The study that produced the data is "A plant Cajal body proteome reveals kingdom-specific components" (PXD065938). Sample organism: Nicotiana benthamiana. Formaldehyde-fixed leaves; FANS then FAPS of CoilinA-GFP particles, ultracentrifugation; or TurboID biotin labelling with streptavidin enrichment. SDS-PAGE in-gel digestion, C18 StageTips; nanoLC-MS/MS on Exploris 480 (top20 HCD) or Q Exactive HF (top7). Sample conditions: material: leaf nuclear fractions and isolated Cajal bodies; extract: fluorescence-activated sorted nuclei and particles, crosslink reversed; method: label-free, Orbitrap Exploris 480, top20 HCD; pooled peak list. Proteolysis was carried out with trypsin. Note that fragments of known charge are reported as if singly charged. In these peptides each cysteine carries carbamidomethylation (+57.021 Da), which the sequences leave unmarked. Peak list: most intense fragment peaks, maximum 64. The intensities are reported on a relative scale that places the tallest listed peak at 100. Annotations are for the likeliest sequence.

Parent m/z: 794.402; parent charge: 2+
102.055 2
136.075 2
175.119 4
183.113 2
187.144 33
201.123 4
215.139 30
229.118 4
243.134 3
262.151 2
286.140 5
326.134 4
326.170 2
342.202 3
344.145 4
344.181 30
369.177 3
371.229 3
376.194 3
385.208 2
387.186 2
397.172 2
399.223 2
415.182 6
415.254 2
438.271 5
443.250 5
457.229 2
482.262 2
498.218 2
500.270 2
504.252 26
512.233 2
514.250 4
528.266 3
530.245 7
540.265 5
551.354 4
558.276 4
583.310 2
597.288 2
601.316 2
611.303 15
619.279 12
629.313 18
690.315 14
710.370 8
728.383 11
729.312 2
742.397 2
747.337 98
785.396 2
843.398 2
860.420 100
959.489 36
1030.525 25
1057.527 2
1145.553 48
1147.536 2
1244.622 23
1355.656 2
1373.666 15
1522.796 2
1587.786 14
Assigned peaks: immonium E 102.06 | y1 175.12 | a2 187.14 | EV-CO internal 201.12 | b2 215.14 | EV internal 229.12 | LE internal 243.13 | y2 262.15 | VDA internal 286.14 | EVD-H2O internal 326.13 | b3-H2O 326.17 | LEV internal 342.20 | EVD internal 344.15 | b3 344.18 | y3 376.19 | VDAV internal 385.21 | DAVI internal 399.22 | EVDA internal 415.18 | a4 415.25 | b4 443.25 | LEVD internal 457.23 | y5 504.25 | b5-H2O 540.27 | b5 558.28 | a6 601.32 | b6-H2O 611.30 | y6 619.28 | b6 629.31 | y7 690.32 | b7-H2O 710.37 | b7 728.38 | y8 747.34 | precursor-H2O++ 785.40 | y9-NH3 843.40 | y9 860.42 | y10 959.49 | y11 1030.53 | y12 1145.55 | y13 1244.62 | y14-H2O 1355.66 | y14 1373.67 | precursor 1587.79
Proposed peptide: TLEVDAVIGADGANSR, probability 99%
Molecular formula: C65H110N20O26 | Bonds covered: 13 of 15 | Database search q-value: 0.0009 | Measured neutral mass: 1586.789 Da | Order not shown by the fragments: T1-L2, G12-A13